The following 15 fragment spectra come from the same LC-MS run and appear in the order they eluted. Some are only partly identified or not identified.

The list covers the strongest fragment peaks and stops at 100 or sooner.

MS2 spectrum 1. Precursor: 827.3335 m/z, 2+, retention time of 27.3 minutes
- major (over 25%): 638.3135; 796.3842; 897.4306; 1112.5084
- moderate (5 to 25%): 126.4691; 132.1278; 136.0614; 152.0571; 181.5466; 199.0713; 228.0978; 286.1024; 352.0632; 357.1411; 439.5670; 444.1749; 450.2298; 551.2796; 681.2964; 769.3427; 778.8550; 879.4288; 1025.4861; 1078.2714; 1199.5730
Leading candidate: TGS(ph)ESSQTGTSTTSSR
ID confidence: 65%
Alternatives: T(ph)GSESSQTGTSTTSSR (30%)
From protein: Eukaryotic translation initiation factor 4B (EIF4B, P23588) | Species: Homo sapiens
Identified fragments for the first candidate: 897.4306: y9; 796.3842: y8; 1112.5084: y11; 638.3135: y6; 1025.4861: y10; 1199.5730: y12; 444.1749: b5-H3PO4; 450.2298: y4; 228.0978: b3-H3PO4; 879.4288: y9-H2O; 357.1411: b4-H3PO4; 551.2796: y5

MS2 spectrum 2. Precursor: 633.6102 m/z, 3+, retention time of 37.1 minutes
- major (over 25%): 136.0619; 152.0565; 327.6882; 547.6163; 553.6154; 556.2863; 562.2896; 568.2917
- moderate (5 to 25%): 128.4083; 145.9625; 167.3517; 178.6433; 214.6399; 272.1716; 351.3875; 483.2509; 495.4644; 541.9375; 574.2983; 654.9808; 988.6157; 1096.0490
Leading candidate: RPAEATSS(ph)PTS(ph)PERPR
ID confidence: 30%
Alternatives: RPAEATS(ph)SPTS(ph)PERPR (10%); RPAEAT(ph)SSPTS(ph)PERPR (5%); RPAEATSSPT(ph)S(ph)PERPR (5%)
Identified fragments for the first candidate: 327.6882: y5++; 214.6399: y3++; 272.1716: y2

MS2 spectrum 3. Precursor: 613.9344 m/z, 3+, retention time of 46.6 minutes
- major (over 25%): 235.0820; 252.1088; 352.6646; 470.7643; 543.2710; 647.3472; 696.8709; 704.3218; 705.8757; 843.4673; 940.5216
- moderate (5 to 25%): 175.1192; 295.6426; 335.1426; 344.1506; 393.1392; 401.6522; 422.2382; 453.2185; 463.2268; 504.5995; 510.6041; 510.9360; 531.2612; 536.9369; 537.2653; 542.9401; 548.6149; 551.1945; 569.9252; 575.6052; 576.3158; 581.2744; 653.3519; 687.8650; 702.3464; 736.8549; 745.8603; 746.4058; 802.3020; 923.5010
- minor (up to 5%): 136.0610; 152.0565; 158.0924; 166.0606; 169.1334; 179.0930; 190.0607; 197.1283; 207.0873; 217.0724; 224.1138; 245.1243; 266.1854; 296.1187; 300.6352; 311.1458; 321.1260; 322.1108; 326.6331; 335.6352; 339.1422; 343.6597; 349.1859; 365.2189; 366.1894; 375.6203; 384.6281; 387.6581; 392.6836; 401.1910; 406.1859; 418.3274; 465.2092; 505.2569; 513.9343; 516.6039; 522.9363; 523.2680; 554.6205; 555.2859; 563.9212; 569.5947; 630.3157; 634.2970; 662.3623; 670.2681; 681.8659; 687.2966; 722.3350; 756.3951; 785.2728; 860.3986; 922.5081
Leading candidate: NHSGS(ph)RT(ph)PPVALNSSR
ID confidence: 80%
Alternatives: NHS(ph)GSRT(ph)PPVALNSSR (15%); NHS(ph)GS(ph)RTPPVALNSSR (5%)
From protein: Serine/arginine repetitive matrix protein 2 (SRRM2, Q9UQ35) | Species: Homo sapiens
Identified fragments for the first candidate: 940.5216: y9; 470.7643: y9++; 252.1088: b2; 647.3472: y6; 235.0820: b2-NH3; 843.4673: y8; 401.6522: b7-H3PO4++; 745.8603: y14-H3PO4++; 422.2382: y8++; 576.3158: y5; 581.2744: precursor-H3PO4+++; 802.3020: b7-H3PO4; 463.2268: y4; 702.3464: y13-H3PO4++; 923.5010: y9-NH3; 175.1192: y1; 197.1283: internal-PV; 169.1334: internal-PV-CO; 339.1422: b3; 311.1458: a3; 630.3157: y6-NH3; 224.1138: a2; 922.5081: y9-H2O; 365.2189: internal-PPVA; 158.0924: y1-NH3; 349.1859: y3; 245.1243: y2-NH3; 322.1108: b3-NH3

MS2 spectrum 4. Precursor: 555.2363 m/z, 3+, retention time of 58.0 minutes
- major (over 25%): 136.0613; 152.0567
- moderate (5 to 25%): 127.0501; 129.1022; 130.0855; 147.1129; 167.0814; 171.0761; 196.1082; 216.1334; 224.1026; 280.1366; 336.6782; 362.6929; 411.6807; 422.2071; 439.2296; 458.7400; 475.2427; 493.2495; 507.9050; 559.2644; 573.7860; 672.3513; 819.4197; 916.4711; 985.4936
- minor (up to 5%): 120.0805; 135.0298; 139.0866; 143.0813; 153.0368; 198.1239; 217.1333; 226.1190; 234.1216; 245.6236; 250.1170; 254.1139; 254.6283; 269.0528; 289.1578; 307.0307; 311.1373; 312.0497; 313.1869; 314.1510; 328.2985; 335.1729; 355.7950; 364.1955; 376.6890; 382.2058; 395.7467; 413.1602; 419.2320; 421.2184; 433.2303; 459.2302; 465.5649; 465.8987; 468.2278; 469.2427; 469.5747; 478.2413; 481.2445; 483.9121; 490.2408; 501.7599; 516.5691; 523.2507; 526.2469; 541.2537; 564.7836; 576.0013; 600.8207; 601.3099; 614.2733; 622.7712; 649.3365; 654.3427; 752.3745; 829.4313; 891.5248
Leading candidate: TS(ph)PSKS(ph)PFLHSGMK
ID confidence: 85%
Alternatives: T(ph)SPSKS(ph)PFLHSGMK (10%)
Error: -0.4 ppm | From protein: AT-rich interactive domain-containing protein 1A (ARID1A, O14497) | Species: Homo sapiens
Identified fragments for the first candidate: 129.1022: y1-H2O; 672.3513: y6; 458.7400: y8++; 559.2644: y5; 422.2071: y4; 147.1129: y1; 916.4711: y8; 493.2495: y9-H3PO4++; 280.1366: y5++; 130.0855: y1-NH3; 985.4936: y9-H3PO4; 819.4197: y7; 171.0761: b2-H3PO4; 336.6782: y6++; 120.0805: imm(F); 269.0528: b2; 541.2537: y5-H2O; 335.1729: y3; 413.1602: internal-HSGM; 649.3365: y12-H3PO4++; 313.1869: internal-PSK; 654.3427: y6-H2O

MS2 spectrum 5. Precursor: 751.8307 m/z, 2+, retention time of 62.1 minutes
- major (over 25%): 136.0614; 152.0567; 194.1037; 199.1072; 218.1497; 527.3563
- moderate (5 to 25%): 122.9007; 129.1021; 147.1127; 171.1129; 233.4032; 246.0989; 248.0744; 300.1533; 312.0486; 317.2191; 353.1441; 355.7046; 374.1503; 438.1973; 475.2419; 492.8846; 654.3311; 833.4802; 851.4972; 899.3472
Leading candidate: TPTSS(ph)PASS(ph)PLVAK
ID confidence: 55%
Alternatives: TPTS(ph)SPASS(ph)PLVAK (20%); TPTSS(ph)PAS(ph)SPLVAK (15%); TPTS(ph)SPAS(ph)SPLVAK (5%)
From protein: Ribosomal RNA processing protein 1 homolog B (RRP1B, Q14684) | Species: Homo sapiens
Identified fragments for the first candidate: 218.1497: y2; 527.3563: y5; 199.1072: b2; 851.4972: y9-H3PO4; 317.2191: y3; 129.1021: y1-H2O; 147.1127: y1; 171.1129: a2; 475.2419: y9++; 300.1533: b3

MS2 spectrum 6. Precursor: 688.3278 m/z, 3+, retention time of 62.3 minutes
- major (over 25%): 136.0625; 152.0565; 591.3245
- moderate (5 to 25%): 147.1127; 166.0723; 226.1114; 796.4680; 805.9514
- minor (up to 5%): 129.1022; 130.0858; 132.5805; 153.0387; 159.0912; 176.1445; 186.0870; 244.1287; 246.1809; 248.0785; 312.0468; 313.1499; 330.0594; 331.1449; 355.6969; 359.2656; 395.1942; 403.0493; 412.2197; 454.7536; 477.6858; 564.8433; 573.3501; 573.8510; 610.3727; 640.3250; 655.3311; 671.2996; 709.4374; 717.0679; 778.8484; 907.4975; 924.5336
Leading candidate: KDS(ph)VWGSGGGQQSVNHLVK
ID confidence: 85%
Alternatives: KDSVWGS(ph)GGGQQSVNHLVK (15%)
Error: -0.8 ppm | From protein: Programmed cell death protein 4 (PDCD4, Q53EL6) | Species: Homo sapiens
Identified fragments for the first candidate: 796.4680: y7; 147.1127: y1; 412.2197: b4-H3PO4; 130.0858: y1-NH3; 244.1287: b2; 129.1022: y1-H2O; 709.4374: y6; 924.5336: y8; 907.4975: y8-NH3; 610.3727: y5; 359.2656: y3; 159.0912: imm(W); 246.1809: y2; 477.6858: b9++; 313.1499: b3-H3PO4

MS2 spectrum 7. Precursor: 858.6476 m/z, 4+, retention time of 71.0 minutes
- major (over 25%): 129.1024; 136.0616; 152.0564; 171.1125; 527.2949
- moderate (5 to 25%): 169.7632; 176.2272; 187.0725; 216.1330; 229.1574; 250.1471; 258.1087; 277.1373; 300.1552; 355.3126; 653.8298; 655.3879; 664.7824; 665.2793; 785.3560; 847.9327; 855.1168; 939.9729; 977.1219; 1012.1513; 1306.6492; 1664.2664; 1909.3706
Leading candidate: LGEAS(ph)DSELADADKASVASEVSTTSSTSKPPTGR
ID confidence: 30%
Alternatives: LGEASDS(ph)ELADADKASVASEVSTTSSTSKPPTGR (25%)
Identified fragments for the first candidate: 527.2949: y5; 171.1125: b2; 653.8298: y13++; 1306.6492: y13; 939.9729: y19++; 187.0725: internal-GE; 300.1552: b3; 258.1087: internal-GEA; 655.3879: y6; 216.1330: internal-SK

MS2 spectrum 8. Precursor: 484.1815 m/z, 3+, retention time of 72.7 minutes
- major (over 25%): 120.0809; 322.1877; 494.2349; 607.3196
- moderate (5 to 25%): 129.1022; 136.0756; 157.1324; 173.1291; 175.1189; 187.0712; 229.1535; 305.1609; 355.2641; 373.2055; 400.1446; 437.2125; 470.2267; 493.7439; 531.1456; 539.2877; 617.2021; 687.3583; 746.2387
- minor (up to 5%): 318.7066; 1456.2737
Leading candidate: S(ph)QSDC(cam)GELGDFR
ID confidence: 65%
Alternatives: SQS(ph)DC(cam)GELGDFR (30%)
From protein: CapZ-interacting protein (RCSD1, Q6JBY9) | Species: Homo sapiens
Identified fragments for the first candidate: 322.1877: y2; 494.2349: y4; 120.0809: imm(F); 607.3196: y5; 175.1189: y1; 746.2387: b7-H3PO4; 187.0712: internal-GE; 400.1446: b4-H3PO4; 617.2021: b6-H3PO4; 437.2125: y3; 305.1609: y2-NH3

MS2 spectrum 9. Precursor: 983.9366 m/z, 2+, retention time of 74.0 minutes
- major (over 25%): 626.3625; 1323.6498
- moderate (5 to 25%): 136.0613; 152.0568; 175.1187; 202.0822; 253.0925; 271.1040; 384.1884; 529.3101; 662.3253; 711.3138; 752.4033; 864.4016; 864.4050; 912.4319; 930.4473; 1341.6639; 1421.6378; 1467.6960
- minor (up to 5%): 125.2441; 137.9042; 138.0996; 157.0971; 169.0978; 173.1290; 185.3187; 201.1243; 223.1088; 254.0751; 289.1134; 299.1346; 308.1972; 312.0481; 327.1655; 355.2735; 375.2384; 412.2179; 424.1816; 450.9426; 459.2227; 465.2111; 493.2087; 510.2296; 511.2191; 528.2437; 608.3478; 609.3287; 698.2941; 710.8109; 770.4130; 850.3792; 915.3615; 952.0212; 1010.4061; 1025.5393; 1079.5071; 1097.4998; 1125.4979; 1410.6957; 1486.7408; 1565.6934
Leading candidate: NSSLGSPSNLC(cam)GS(ph)PPGSIR
ID confidence: 98%
Error: -1.5 ppm | From protein: RING finger protein unkempt homolog (UNK, Q9C0B0) | Species: Homo sapiens
Identified fragments: 626.3625: y6; 1323.6498: y13-H3PO4; 271.1040: b3-H2O; 1467.6960: y15-H3PO4; 1421.6378: y13; 202.0822: b2; 662.3253: y13-H3PO4++; 912.4319: y9-H3PO4; 752.4033: y8-H3PO4; 711.3138: y13++; 529.3101: y5; 384.1884: b4-H2O; 175.1187: y1; 1565.6934: y15; 289.1134: b3; 608.3478: y6-H2O; 299.1346: internal-PSN; 173.1290: internal-SL-CO; 1010.4061: y9; 1025.5393: y10-H3PO4; 528.2437: b6-H2O; 1410.6957: y14-H3PO4; 850.3792: y8; 459.2227: b5; 201.1243: internal-SL; 412.2179: internal-PSNL; 375.2384: y3; 609.3287: y6-NH3

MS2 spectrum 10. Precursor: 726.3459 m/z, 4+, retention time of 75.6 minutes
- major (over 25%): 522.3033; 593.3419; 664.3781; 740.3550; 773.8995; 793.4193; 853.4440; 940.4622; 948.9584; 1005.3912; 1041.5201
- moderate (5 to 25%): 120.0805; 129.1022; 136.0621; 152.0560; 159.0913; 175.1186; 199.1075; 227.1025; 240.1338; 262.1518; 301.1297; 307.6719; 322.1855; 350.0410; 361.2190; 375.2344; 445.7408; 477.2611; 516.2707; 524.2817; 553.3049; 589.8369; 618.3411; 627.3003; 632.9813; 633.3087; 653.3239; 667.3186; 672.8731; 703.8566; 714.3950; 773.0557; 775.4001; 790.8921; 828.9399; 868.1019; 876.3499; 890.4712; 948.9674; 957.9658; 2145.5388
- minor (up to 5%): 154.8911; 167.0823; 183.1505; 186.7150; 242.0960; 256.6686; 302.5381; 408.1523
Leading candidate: KEKPELSEPSHLNGPS(ph)SDPEAAFLSR
ID confidence: 30%
Alternatives: KEKPELSEPSHLNGPSS(ph)DPEAAFLSR (25%); KEKPELS(ph)EPSHLNGPSSDPEAAFLSR (20%); KEKPELSEPS(ph)HLNGPSSDPEAAFLSR (15%)
From protein: Serine/threonine-protein kinase WNK1 (WNK1, Q9H4A3) | Species: Homo sapiens
Identified fragments for the first candidate: 664.3781: y6; 593.3419: y5; 522.3033: y4; 773.8995: b14++; 793.4193: y7; 262.1518: y2; 375.2344: y3; 175.1186: y1; 445.7408: y8++; 890.4712: y8; 516.2707: b14+++; 775.4001: y7-H2O; 120.0805: imm(F); 957.9658: b18-H3PO4++; 240.1338: b2-H2O

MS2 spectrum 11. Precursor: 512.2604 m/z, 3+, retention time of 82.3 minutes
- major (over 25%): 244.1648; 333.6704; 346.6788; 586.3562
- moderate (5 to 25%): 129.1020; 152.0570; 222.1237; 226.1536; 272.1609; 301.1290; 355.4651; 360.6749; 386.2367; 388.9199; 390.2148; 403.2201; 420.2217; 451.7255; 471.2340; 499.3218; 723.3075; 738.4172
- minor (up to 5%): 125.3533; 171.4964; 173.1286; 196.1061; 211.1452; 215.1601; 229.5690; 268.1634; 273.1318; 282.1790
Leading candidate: HYGITS(ph)PISLAAPK
ID confidence: 80%
Alternatives: HYGIT(ph)SPISLAAPK (10%)
From protein: Poly(A) polymerase alpha (PAPOLA, P51003) | Species: Homo sapiens
Identified fragments for the first candidate: 244.1648: y2; 586.3562: y6; 471.2340: b4; 386.2367: y4; 301.1290: b2; 129.1020: y1-H2O; 499.3218: y5; 272.1609: internal-GIT; 226.1536: y2-H2O; 273.1318: a2

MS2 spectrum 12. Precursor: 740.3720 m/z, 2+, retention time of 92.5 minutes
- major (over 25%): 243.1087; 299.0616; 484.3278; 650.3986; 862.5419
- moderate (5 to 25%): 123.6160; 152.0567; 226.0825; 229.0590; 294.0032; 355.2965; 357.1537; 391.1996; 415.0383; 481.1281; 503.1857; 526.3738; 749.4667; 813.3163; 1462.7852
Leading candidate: NQNYLVPS(ph)PVLR
ID confidence: 99%
Error: +0.8 ppm | From protein: Zinc finger protein 639 (ZNF639, Q9UID6) | Species: Homo sapiens
Identified fragments: 650.3986: y6-H3PO4; 243.1087: b2; 862.5419: y8-H3PO4; 484.3278: y4; 749.4667: y7-H3PO4; 357.1537: b3; 226.0825: b2-NH3; 503.1857: b4-NH3; 391.1996: internal-NYL

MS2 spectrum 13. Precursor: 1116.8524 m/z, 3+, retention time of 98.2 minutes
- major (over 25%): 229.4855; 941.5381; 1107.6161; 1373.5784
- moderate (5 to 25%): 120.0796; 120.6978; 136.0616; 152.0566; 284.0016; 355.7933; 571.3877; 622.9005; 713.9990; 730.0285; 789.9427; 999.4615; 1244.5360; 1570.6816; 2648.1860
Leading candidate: RDPSSNDINGGMEPTPSTVSTPS(ph)PSADLLGLR
ID confidence: 60%
Identified fragments: 1107.6161: y11-H3PO4; 941.5381: y9; 1373.5784: b13; 1244.5360: b12; 571.3877: y5; 999.4615: b9

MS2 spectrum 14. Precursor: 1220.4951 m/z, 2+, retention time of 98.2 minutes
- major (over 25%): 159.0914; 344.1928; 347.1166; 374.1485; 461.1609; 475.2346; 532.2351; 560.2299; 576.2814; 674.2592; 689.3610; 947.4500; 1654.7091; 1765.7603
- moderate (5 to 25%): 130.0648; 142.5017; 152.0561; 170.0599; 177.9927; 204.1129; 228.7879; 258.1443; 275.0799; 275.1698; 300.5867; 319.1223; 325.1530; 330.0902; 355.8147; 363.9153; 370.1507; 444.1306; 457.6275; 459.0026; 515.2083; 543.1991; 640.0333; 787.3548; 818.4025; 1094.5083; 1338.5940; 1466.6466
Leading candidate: WC(cam)NVQSTQDEFEELTMS(ph)QK
ID confidence: 99%
Error: -0.1 ppm | From protein: Deoxycytidine kinase (DCK, P27707) | Species: Homo sapiens
Identified fragments: 347.1166: b2; 461.1609: b3; 159.0914: imm(W); 576.2814: y5-H3PO4; 475.2346: y4-H3PO4; 1654.7091: y14-H3PO4; 689.3610: y6-H3PO4; 560.2299: b4; 532.2351: a4; 374.1485: internal-C(cam)NV; 674.2592: y5; 947.4500: y8-H3PO4; 344.1928: y3-H3PO4; 543.1991: b4-NH3; 1094.5083: y9-H3PO4; 275.0799: internal-C(cam)N; 1466.6466: y12-H3PO4; 444.1306: b3-NH3; 319.1223: a2; 818.4025: y7-H3PO4; 1338.5940: y11-H3PO4; 258.1443: y2-NH3; 275.1698: y2

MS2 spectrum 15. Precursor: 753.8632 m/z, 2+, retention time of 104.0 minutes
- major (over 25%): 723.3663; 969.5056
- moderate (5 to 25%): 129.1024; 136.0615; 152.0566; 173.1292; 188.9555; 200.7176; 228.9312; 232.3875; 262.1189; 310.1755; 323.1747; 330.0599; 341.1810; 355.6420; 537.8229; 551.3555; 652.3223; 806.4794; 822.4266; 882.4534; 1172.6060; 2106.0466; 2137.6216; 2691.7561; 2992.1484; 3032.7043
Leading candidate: LGS(ph)TVFVANLDYK
ID confidence: 70%
Alternatives: LGST(ph)VFVANLDYK (25%)
From protein: Heterogeneous nuclear ribonucleoprotein M (HNRNPM, P52272) | Species: Homo sapiens
Identified fragments for the first candidate: 969.5056: y8; 723.3663: y6; 129.1024: y1-H2O; 310.1755: y2; 822.4266: y7; 652.3223: y5; 341.1810: b4-H3PO4

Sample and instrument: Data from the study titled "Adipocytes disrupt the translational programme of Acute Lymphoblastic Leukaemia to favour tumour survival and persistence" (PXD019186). The sample was obtained from Homo sapiens. The sample: strain: Nalm-6; material: leukaemia cells isolated from co-culture; health: acute lymphoblastic leukaemia; medium: RPMI 1640 with 10% FBS; extract: phosphopeptides (TiO2 enrichment). The sample was digested using trypsin. Instrument = Q Exactive.